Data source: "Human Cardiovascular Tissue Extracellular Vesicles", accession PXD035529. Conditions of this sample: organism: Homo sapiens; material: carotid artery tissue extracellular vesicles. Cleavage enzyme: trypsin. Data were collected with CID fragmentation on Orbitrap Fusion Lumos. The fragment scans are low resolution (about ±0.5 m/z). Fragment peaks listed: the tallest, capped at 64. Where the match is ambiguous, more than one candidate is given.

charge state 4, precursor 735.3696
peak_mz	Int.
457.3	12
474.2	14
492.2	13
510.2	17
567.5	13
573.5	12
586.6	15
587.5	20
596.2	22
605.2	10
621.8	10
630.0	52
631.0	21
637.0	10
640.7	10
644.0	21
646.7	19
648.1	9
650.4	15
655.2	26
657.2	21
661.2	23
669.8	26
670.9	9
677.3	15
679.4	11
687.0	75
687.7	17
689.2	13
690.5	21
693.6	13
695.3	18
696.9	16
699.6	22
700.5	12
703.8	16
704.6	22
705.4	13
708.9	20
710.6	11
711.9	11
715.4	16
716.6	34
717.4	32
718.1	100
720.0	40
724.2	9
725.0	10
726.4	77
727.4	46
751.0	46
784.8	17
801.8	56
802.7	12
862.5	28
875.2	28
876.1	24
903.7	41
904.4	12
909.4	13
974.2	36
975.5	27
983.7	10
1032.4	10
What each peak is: 630.0 is y12++; 751.0 is y14++; 801.8 is y15++; 875.2 is y16++; 903.7 is y17++; 457.3 is b4+; 862.5 is b7+; 975.5 is b8+; 1032.4 is b9+; 567.5 is b10++; 720.0 is b13++
Interpretation: VNDKYELLGTGFTELNENPGAQSASKR
Reliability: very likely, 90%
Modified residues: none; Calculated mass: 2937.4468 Da; Error: +0.8 ppm; Matched intensity: 24%; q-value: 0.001; Species: Hathewaya histolytica; Neutral mass: 2937.449 Da